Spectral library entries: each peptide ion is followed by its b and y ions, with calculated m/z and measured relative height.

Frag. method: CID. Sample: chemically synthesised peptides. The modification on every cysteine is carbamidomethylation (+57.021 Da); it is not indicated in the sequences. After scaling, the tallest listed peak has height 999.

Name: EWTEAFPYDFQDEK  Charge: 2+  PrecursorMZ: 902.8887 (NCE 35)
276.1554 7 y2 | 316.1292 6 b2 | 391.1823 16 y3 | 417.1768 13 b3
519.2409 20 y4 | 521.2298 2 y8++ | 546.2195 12 b4 | 594.7640 3 y9++
617.2566 68 b5 | 630.2826 8 y10++ | 666.3093 42 y5 | 694.8039 7 y11++
764.3250 254 b6 | 781.3363 46 y6 | 838.3674 41 y13++ | 861.3777 32 b7
944.3996 33 y7 | 1024.4410 39 b8 | 1041.4524 999 y8 | 1139.4680 29 b9
1188.5208 367 y9 | 1259.5579 96 y10 | 1286.5364 13 b10 | 1414.5950 13 b11
1489.6482 46 y12 | 1529.6219 13 b12 | 1658.6646 11 b13

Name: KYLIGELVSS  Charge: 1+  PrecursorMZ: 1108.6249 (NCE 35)
405.2344 29 y4 | 405.2496 29 b3 | 518.3337 86 b4 | 534.2770 4 y5
575.3552 28 b5 | 591.2985 28 y6 | 704.3825 203 y7 | 704.3978 203 b6
817.4666 348 y8 | 817.4818 348 b7 | 916.5502 999 b8 | 980.5299 17 y9
1003.5823 398 b9

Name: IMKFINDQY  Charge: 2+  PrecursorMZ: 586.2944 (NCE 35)
182.0812 112 y1 | 245.1318 253 b2 | 310.1397 130 y2 | 373.2268 208 b3
374.2147 45 b6++ | 425.1667 186 y3 | 431.7282 108 b7++ | 464.2322 6 y7++
495.7575 318 b8++ | 520.2952 128 b4 | 529.7524 30 y8++ | 539.2096 672 y4
633.3793 964 b5 | 652.2937 94 y5 | 747.4222 327 b6 | 799.3621 999 y6
862.4492 336 b7 | 927.4570 944 y7 | 990.5077 387 b8 | 1058.4976 86 y8

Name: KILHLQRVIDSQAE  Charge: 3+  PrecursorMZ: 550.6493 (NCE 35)
178.1388 1 b3++ | 219.0975 52 y2 | 242.1863 2 b2 | 246.6683 1 b4++
347.1561 3 y3 | 355.2704 1 b3 | 367.2396 1 b6++ | 434.1881 7 y4
445.2902 6 b7++ | 459.2380 2 y8++ | 492.3293 29 b4 | 523.2673 1 y9++
579.8093 4 y10++ | 605.4133 2 b5 | 608.8799 60 b10++ | 648.3387 5 y11++
652.3959 14 b11++ | 662.2991 7 y6 | 716.4252 588 b12++ | 733.4719 1 b6
751.9437 999 b13++ | 761.3676 32 y7 | 761.4229 32 y13++ | 889.5731 2 b7
917.4687 1 y8 | 988.6414 1 b8 | 1045.5272 1 y9 | 1101.7255 1 b9
1158.6113 1 y10

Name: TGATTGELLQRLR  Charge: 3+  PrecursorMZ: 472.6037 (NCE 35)
144.6051 1 y2++ | 159.0764 143 b2 | 175.1190 12 y1 | 230.1135 106 b3
288.2030 10 y2 | 331.1612 60 b4 | 343.2270 9 y5++ | 399.7690 31 y6++
432.2089 21 b5 | 444.3041 54 y3 | 464.2903 51 y7++ | 489.2303 1 b6
492.8011 258 y8++ | 543.3250 483 y9++ | 564.8040 4 b11++ | 572.3627 11 y4
593.8488 999 y10++ | 618.2729 8 b7 | 621.3461 21 b12++ | 629.3673 980 y11++
657.8781 453 y12++ | 685.4468 13 y5 | 731.3570 1 b8 | 798.5308 5 y6
927.5734 1 y7 | 972.4996 1 b10

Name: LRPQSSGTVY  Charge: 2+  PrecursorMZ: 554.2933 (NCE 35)
182.0812 133 y1 | 270.1924 212 b2 | 281.1496 134 y2 | 335.1876 3 b6++
363.6983 1 b7++ | 367.2452 4 b3 | 382.1973 26 y3 | 414.2221 128 b8++
439.2187 22 y4 | 463.7563 999 b9++ | 495.3038 68 b4 | 497.7513 9 y9++
526.2507 35 y5 | 582.3358 47 b5 | 613.2828 39 y6 | 669.3679 45 b6
726.3893 30 b7 | 741.3414 13 y7 | 827.4370 300 b8 | 838.3941 366 y8
926.5054 344 b9 | 994.4952 1 y9

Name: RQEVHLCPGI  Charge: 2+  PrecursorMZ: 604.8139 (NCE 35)
189.1234 11 y2 | 285.1670 13 b2 | 286.1761 625 y3 | 325.6721 61 b5++
382.2141 49 b6++ | 398.2127 4 y7++ | 414.2096 65 b3 | 446.2068 323 y4
462.2294 344 b7++ | 462.7340 124 y8++ | 510.7558 33 b8++ | 513.2780 129 b4
539.2665 297 b9++ | 559.2908 62 y5 | 650.3369 181 b5 | 696.3497 94 y6
763.4210 428 b6 | 795.4182 50 y7 | 923.4516 999 b7 | 924.4608 389 y8
1020.5043 2 b8 | 1052.5193 4 y9 | 1077.5259 11 b9

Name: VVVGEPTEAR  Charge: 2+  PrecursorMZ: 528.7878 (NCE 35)
175.1190 8 y1 | 199.1441 398 b2 | 246.1561 52 y2 | 287.1532 26 y5++
298.2125 160 b3 | 351.6745 17 y6++ | 355.2340 48 b4 | 375.1987 13 y3
380.1852 1 y7++ | 429.7194 999 y8++ | 476.2463 15 y4 | 484.2766 407 b5
573.2991 949 y5 | 581.3293 6 b6 | 682.3770 5 b7 | 702.3417 155 y6
759.3632 765 y7 | 811.4196 38 b8 | 858.4316 956 y8 | 882.4567 12 b9
957.5000 12 y9

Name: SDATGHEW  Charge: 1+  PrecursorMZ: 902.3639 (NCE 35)
274.1034 1 b3 | 334.1397 6 y2 | 375.1510 2 b4 | 432.1725 8 b5
471.1987 99 y3 | 528.2201 80 y4 | 569.2314 334 b6 | 629.2678 107 y5
698.2740 999 b7 | 700.3049 282 y6 | 815.3318 6 y7

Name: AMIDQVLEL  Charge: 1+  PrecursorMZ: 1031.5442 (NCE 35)
316.1689 5 b3 | 374.2286 4 y3 | 431.1959 35 b4 | 473.2970 3 y4
559.2545 54 b5 | 601.3555 24 y5 | 658.3229 412 b6 | 716.3825 21 y6
771.4069 373 b7 | 829.4666 30 y7 | 900.4495 999 b8 | 960.5070 1 y8

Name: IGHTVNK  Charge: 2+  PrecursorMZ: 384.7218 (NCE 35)
147.1128 49 y1 | 171.1128 30 b2 | 205.1133 11 b4++ | 231.1396 5 y4++
261.1557 43 y2 | 299.6690 999 y5++ | 308.1717 113 b3 | 328.1797 327 y6++
360.2242 43 y3 | 409.2194 27 b4 | 461.2718 169 y4 | 508.2878 61 b5
598.3307 72 y5 | 622.3307 71 b6 | 655.3522 145 y6

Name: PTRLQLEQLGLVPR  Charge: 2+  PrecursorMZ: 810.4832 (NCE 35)
272.1717 268 y2 | 355.2088 203 b3 | 371.2401 150 y3 | 419.7427 18 b7++
456.2691 16 y8++ | 468.2929 98 b4 | 483.7720 47 b8++ | 484.3242 117 y4
540.3140 46 b9++ | 541.3456 335 y5 | 568.8248 159 b10++ | 596.3515 143 b5
625.3668 99 b11++ | 633.3824 20 y11++ | 654.4297 209 y6 | 709.4355 138 b6
711.4330 339 y12++ | 723.4274 38 b13++ | 761.9568 114 y13++ | 782.4883 999 y7
838.4781 660 b7 | 911.5309 470 y8 | 966.5367 153 b8 | 1024.6150 517 y9
1079.6207 117 b9 | 1136.6422 245 b10 | 1152.6736 433 y10 | 1249.7263 330 b11
1265.7576 692 y11 | 1348.7947 746 b12 | 1421.8588 10 y12 | 1445.8475 79 b13

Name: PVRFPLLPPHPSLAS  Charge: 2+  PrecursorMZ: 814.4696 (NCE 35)
290.1711 4 y3 | 353.2296 54 b3 | 377.2031 4 y4 | 403.2138 5 y8++
412.2631 10 b7++ | 460.7895 25 b8++ | 474.2558 182 y5 | 500.2980 40 b4
509.3158 28 b9++ | 516.2979 12 y10++ | 577.8453 128 b10++ | 597.3508 15 b5
611.3148 84 y6 | 626.3717 53 b11++ | 638.3585 14 y12++ | 669.8877 123 b12++
708.3675 93 y7 | 710.4348 148 b6 | 716.4090 99 y13++ | 726.4297 367 b13++
761.9483 903 b14++ | 805.4203 999 y8 | 823.5189 822 b7 | 918.5043 61 y9
920.5717 66 b8 | 1017.6244 23 b9 | 1031.5884 11 y10 | 1128.6411 69 y11
1154.6833 612 b10 | 1251.7361 9 b11 | 1275.7096 64 y12 | 1338.7681 2 b12
1431.8107 7 y13 | 1451.8522 1 b13 | 1530.8792 1 y14